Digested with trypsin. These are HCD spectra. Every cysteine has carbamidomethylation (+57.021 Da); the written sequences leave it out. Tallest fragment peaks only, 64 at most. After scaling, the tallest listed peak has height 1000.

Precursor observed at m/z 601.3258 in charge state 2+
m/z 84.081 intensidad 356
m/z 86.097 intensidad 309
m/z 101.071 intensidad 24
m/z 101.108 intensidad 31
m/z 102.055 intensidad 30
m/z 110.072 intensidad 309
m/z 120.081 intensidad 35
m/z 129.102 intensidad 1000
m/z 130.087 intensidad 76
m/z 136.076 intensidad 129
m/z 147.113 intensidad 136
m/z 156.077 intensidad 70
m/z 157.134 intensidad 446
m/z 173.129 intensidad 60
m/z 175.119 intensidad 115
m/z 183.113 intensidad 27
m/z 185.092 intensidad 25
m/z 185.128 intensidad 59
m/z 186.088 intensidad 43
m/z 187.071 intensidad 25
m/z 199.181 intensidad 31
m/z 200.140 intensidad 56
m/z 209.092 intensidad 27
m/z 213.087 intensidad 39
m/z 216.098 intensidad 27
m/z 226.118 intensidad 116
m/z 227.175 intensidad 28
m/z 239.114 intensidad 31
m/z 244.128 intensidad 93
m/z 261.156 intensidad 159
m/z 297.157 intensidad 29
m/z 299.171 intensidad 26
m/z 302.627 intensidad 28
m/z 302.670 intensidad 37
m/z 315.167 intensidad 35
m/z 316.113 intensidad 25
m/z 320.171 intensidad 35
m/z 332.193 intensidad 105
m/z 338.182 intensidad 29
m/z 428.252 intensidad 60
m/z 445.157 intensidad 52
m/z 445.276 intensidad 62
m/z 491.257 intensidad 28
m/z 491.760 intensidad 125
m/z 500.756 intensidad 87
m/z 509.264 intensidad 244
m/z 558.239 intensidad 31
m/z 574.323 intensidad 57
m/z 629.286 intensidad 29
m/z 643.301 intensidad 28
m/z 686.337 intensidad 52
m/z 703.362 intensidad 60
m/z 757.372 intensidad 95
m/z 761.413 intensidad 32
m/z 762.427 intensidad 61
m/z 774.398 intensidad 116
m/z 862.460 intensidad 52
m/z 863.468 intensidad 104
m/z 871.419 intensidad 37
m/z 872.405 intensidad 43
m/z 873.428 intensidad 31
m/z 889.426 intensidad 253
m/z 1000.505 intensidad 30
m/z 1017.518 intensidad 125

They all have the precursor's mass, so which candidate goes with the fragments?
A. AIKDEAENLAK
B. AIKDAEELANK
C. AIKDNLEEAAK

B fits best.

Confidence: 99%
Annotation: 84.08 is imm. K-NH3, 86.10 is imm. L/I, 101.11 is imm. K, 102.06 is imm. E, 129.10 is y1-H2O, 130.09 is y1-NH3, 147.11 is y1, 157.13 is a2, 185.13 is b2, 186.09 is int AN, 187.07 is int DA, 244.13 is y2-NH3, 261.16 is y2, 299.17 is int LAN, 315.17 is y3-NH3, 316.11 is int DAE, 332.19 is y3, 428.25 is b4, 445.16 is int DAEE, 445.28 is y4, 500.76 is y9-NH3(2+), 509.26 is y9(2+), 574.32 is y5, 686.34 is y6-NH3, 703.36 is y6, 757.37 is b7, 774.40 is y7, 871.42 is y8-H2O, 872.41 is y8-NH3, 889.43 is y8, 1017.52 is y9